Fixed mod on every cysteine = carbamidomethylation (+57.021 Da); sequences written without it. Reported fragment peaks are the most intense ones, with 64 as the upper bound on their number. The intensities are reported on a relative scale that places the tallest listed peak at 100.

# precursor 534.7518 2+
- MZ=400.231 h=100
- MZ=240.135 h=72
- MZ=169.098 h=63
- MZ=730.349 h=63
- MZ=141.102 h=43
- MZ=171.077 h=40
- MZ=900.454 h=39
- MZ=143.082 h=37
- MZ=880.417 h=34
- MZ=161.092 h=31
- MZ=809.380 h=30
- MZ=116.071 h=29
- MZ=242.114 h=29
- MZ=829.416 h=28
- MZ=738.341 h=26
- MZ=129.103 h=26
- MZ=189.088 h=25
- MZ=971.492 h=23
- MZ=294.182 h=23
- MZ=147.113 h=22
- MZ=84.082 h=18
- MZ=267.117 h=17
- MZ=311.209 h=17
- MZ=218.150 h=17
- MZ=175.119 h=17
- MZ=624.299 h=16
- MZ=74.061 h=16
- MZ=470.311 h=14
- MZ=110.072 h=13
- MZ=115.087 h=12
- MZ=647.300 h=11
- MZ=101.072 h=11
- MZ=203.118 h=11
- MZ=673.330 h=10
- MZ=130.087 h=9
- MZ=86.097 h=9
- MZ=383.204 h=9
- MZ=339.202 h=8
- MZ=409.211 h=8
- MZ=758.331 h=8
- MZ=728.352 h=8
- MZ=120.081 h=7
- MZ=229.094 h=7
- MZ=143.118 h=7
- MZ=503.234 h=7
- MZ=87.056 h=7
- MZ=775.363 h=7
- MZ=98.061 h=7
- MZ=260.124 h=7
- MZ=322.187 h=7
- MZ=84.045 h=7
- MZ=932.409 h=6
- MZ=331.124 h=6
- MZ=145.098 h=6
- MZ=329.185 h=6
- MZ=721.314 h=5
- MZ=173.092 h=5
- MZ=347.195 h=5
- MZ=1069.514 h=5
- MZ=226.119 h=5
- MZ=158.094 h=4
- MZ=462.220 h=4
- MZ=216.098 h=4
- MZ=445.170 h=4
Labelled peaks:
y1 +K 147.113
y2 +F 294.182
y3 +D 409.211
y5 +SQ 624.299
y6 +N 738.341
y7 +A 809.380
y8 +A 880.417
b2 +ST 189.088
b3 +A 260.124
y1-H2O 129.103
y1-NH3 130.087
y6-NH3 721.314
b2-H2O 171.077
b3-H2O 242.114
a2 161.092
internal SQD 331.124
internal NSQD 445.170
T immonium 74.061
Q-NH3 immonium 84.045
K-NH3 immonium 84.082
N immonium 87.056
Q immonium 101.072
F immonium 120.081
Call: STAANSQDFK
Confidence in the match: confident
PTMs: none; Formula: C44H69N13O18; Precursor error: +0.6 ppm; Explained intensity: 35%; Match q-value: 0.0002; Protein: Adenosylhomocysteinase (ahcY, A0ABY3Z5Q4); Location: 2-11; Taxon: Streptomyces rimosus; Precursor neutral mass: 1067.489 Da

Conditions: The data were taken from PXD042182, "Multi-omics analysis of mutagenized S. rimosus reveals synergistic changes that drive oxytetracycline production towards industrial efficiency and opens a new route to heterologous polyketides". Sample from Streptomyces rimosus subsp. rimosus. Experimental condition: material: cells. Proteolytic enzyme: trypsin. Instrument used: Q Exactive HF. Fragment peaks have been charge-reduced to 1+ wherever their charge could be determined.